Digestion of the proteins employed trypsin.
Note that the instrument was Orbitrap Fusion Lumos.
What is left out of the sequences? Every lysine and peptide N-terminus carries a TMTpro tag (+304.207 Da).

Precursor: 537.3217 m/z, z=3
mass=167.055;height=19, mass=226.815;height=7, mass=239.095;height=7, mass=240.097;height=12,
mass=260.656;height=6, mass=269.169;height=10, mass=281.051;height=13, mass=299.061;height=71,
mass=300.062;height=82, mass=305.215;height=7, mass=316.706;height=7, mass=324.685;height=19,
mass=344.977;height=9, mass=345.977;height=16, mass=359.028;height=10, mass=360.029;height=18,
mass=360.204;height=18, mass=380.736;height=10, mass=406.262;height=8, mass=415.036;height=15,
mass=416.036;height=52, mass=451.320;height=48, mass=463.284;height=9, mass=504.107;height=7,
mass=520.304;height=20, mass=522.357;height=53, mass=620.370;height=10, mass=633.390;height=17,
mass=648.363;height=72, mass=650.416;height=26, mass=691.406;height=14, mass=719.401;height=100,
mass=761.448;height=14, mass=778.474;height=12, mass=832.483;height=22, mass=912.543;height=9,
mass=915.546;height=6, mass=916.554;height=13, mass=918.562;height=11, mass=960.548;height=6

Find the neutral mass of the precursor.
1608.943 Da, obtained as 3 × (m/z − 1.00728).

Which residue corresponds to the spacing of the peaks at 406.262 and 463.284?
Here the gap is 57.022, a match for glycine (G) with its residue mass of 57.021.

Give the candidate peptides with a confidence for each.
TGGQALQQAK
Est. probability: 99%

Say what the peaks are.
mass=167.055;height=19 unassigned, mass=226.815;height=7 unassigned, mass=239.095;height=7 unassigned, mass=240.097;height=12 unassigned,
mass=260.656;height=6 unassigned, mass=269.169;height=10 unassigned, mass=281.051;height=13 unassigned, mass=299.061;height=71 unassigned,
mass=300.062;height=82 unassigned, mass=305.215;height=7 intact tag, mass=316.706;height=7 unassigned, mass=324.685;height=19 unassigned,
mass=344.977;height=9 unassigned, mass=345.977;height=16 unassigned, mass=359.028;height=10 unassigned, mass=360.029;height=18 unassigned,
mass=360.204;height=18 unassigned, mass=380.736;height=10 unassigned, mass=406.262;height=8 b1, mass=415.036;height=15 unassigned,
mass=416.036;height=52 unassigned, mass=451.320;height=48 y1, mass=463.284;height=9 b2, mass=504.107;height=7 unassigned,
mass=520.304;height=20 b3, mass=522.357;height=53 y2, mass=620.370;height=10 a4, mass=633.390;height=17 y3-NH3,
mass=648.363;height=72 b4, mass=650.416;height=26 y3, mass=691.406;height=14 a5, mass=719.401;height=100 b5,
mass=761.448;height=14 y4-NH3, mass=778.474;height=12 y4, mass=832.483;height=22 b6, mass=912.543;height=9 unassigned,
mass=915.546;height=6 unassigned, mass=916.554;height=13 unassigned, mass=918.562;height=11 unassigned, mass=960.548;height=6 b7